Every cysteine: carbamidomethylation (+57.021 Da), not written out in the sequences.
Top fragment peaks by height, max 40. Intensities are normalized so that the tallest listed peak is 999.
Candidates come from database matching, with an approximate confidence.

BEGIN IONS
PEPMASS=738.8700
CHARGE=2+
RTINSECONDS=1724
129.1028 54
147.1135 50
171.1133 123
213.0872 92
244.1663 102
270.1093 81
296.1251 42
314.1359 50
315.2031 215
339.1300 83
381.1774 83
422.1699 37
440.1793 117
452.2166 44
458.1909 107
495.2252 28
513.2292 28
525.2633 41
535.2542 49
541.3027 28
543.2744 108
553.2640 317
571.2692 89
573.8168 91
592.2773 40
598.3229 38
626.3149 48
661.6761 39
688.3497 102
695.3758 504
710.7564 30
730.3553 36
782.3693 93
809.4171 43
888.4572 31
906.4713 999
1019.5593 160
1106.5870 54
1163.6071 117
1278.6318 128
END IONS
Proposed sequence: TPDGSLPNPGPEPAK
Match probability: 90%
Formula: C64H101N17O23
Precursor mass error: -0.1 ppm
Intensity explained: 84%
Protein match: Class A basic helix-loop-helix protein 15 (BHLHA15, Q7RTS1)
Protein positions: 25-39
Protein's organism: Homo sapiens
Order taken from the database: P11-E12, P13-A14
Peak identities:
129.1028  y1-H2O
147.1135  y1
171.1133  a2
213.0872  int PD
270.1093  int PDG
296.1251  b3-H2O
314.1359  b3
315.2031  y3
381.1774  int PGPE
440.1793  b5-H2O
458.1909  b5
541.3027  y5
553.2640  b6-H2O
571.2692  b6
592.2773  int PNPGPE
598.3229  y6
688.3497  y14(2+)
695.3758  y7
730.3553  precursor-NH3(2+)
782.3693  b8
809.4171  y8
888.4572  y9-H2O
906.4713  y9
1019.5593  y10
1106.5870  y11
1163.6071  y12
1278.6318  y13

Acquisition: Source species: Homo sapiens. MS2 fragmentation method: HCD.